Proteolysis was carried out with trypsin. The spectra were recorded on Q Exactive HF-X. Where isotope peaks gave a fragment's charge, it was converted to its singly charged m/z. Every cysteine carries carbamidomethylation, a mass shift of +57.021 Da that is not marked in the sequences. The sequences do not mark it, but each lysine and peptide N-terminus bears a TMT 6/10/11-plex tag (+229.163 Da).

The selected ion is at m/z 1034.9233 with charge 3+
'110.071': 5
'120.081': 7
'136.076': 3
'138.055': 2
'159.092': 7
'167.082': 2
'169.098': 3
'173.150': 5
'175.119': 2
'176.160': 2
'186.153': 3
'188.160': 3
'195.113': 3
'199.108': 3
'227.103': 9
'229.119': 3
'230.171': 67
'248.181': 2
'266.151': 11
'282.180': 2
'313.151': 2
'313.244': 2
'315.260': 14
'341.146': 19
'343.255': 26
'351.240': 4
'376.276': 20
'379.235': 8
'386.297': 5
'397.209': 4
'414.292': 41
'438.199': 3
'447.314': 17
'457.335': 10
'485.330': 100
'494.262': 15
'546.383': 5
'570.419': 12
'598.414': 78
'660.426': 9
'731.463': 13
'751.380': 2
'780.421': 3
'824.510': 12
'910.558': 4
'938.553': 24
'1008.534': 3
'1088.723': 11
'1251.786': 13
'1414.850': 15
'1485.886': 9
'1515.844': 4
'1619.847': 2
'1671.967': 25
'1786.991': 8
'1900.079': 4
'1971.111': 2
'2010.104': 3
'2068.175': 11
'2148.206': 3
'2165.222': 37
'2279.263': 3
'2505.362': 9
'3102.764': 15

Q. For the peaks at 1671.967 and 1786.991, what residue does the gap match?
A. Subtraction gives 115.024, which matches the residue mass of aspartate (D) (115.027).

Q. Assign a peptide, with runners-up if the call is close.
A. LAALPENPPAIDWAYYKANVAK
Certainty: 99%

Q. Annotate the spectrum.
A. y1 +K (376.276), y2 +A (447.314), y3 +V (546.383), y4 +N (660.426), y5 +A (731.463), y6 +K (1088.723), y7 +Y (1251.786), y8 +Y (1414.850), y9 +A (1485.886), y10 +W (1671.967), y11 +D (1786.991), y12 +I (1900.079), y13 +A (1971.111), y14 +P (2068.175), y15 +P (2165.222), y16 +N (2279.263), y18 +PE (2505.362), b1 +L (343.255), b2 +A (414.292), b3 +A (485.330), b4 +L (598.414), b6 +PE (824.510), b7 +N (938.553), y15-NH3 (2148.206), a1 (315.260), a2 (386.297), a3 (457.335), a4 (570.419), a7 (910.558), precursor (3102.764), internal PA (169.098), internal PP (195.113), internal PE-CO (199.108), internal PE (227.103), internal ID (229.119), internal PPA (266.151), internal ALP (282.180), internal PEN (341.146), internal PPAI (379.235), internal PAID (397.209), internal PENP (438.199), internal PPAID (494.262), immonium Y (136.076), immonium W (159.092), whole tag (230.171)

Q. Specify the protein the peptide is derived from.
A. ATP synthase peripheral stalk subunit d, mitochondrial (ATP5PD, O75947), residues 42 to 63.

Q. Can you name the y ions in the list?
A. y1, y2, y3, y4, y5, y6, y7, y8, y9, y10, y11, y12, y13, y14, y15, y16 and y18.

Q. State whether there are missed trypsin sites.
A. The peptide has 1, after K17.

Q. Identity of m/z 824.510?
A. The peak at m/z 824.510 is assigned to b6, which represents the first 6 residues (LAALPE), charge 1+.